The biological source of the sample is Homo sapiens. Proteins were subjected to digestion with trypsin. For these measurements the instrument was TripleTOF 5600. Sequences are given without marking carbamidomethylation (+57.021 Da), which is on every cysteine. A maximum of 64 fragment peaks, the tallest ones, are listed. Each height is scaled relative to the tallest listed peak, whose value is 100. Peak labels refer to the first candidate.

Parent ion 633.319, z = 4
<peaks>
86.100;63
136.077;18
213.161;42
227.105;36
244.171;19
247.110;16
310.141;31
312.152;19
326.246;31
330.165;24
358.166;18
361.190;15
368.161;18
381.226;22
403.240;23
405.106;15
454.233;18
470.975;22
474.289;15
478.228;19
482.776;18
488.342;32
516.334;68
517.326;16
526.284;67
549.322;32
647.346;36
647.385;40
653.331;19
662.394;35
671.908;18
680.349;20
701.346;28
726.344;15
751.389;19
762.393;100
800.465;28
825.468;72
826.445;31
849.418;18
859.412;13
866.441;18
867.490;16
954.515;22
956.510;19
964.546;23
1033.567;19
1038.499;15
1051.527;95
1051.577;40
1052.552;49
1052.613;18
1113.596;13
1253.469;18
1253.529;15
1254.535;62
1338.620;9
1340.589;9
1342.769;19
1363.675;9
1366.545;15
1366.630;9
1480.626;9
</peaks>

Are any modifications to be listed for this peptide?
No, nothing to report.

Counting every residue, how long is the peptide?
Its length is 20 residues.

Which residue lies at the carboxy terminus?
It is arginine (R).

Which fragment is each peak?
y4	549.322
y5	662.394
y6	825.468
y7	954.515
y8	1051.577
y8 2+	526.284
b3	403.240
b4	516.334
b5	647.385
b6	762.393
b7	849.418
b10	1253.529
b11	1366.630
y8-H2O	1033.567
a11	1338.620
Imm-L/I	86.100
Imm-Y	136.077

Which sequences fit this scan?
#1 RVFIMDSCDELIPEYLNFIR	90%

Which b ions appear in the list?
b3, b4, b5, b6, b7, b10 and b11.

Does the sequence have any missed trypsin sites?
The enzyme failed to cut after R1, giving a count of 1.

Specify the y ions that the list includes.
y4, y5, y6, y7 and y8.

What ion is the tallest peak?
m/z 762.393 is identified as b6, representing the first 6 residues (RVFIMD), charge 1+.